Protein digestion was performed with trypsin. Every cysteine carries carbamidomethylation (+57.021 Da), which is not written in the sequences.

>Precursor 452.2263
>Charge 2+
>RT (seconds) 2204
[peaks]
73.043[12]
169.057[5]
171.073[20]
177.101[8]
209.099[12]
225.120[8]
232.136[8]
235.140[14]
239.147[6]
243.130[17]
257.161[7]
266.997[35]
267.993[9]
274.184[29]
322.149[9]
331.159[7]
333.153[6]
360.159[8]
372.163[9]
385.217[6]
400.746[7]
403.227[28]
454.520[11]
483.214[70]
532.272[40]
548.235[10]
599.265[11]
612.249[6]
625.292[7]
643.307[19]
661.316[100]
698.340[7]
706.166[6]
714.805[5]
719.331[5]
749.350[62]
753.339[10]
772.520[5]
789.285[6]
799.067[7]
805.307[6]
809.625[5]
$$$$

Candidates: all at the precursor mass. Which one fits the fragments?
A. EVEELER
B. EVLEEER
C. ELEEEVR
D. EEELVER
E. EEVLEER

The answer is ELEEEVR, option C. Number of matched b and y ions: 0 for A, 0 for B, 6 for C, 1 for D and 0 for E.

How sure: 98%
Interpreted peaks: 225.120 b2-18 | 243.130 b2 | 257.161 y2-17 | 274.184 y2 | 322.149 y5-18(2+) | 331.159 y5(2+) | 385.217 y3-18 | 403.227 y3 | 483.214 b4-18 | 532.272 y4 | 612.249 b5-18 | 643.307 y5-18 | 661.316 y5